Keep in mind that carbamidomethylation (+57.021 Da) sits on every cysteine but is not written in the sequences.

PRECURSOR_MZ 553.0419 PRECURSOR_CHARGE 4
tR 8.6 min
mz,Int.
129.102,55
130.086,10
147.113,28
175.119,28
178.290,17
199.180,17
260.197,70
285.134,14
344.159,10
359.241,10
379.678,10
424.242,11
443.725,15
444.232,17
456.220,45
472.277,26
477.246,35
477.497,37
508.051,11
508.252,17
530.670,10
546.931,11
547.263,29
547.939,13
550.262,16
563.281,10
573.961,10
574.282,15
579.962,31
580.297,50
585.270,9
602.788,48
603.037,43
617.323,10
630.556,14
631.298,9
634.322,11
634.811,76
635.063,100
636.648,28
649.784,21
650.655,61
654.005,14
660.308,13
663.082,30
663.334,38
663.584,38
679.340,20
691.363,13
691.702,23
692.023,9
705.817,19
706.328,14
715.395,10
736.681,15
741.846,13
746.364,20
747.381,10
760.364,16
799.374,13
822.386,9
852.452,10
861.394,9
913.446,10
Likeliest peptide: HFQHHAKPNIFHKDPDIK, 99%
Formula: C102H149N31O25
Precursor mass error: +2.0 ppm
Share of listed intensity explained: 29%
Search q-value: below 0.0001
Protein match: Acyl-CoA 6-desaturase (Fads2, Q9Z0R9)
Position in protein: 217-234
Organism: Mus musculus
Precursor neutral mass: 2208.138 Da
Fragment annotation: 260.197: y2, 650.655: b16^3+, 129.102: y1-18, 580.297: b14^3+ M+1, 579.962: b14^3+, 147.113: y1, 472.277: y4, 691.702: y17^3+ M+1, 443.725: b7^2+, 285.134: b2, 691.363: y17^3+, 130.086: y1-17, 379.678: b6^2+, 852.452: y7, 344.159: b5^2+, 715.395: y6
Looks chimeric with: RRQPEEDEEELAR (3+, m/z 552.94): 175.119: y1, 359.241: y3, 617.323: y5, 746.364: y6, 861.394: y7

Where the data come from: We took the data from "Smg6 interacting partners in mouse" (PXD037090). Derived from Mus musculus. Conditions of this sample: material: chromatoid body from testis; genotype: Smg6 germ-cell conditional knockout (Ngn3-Cre); extract: DDX4 immunoprecipitation (chromatoid body isolation). For digestion, trypsin was used. MS2 spectra: HCD, acquired on LTQ Orbitrap Elite.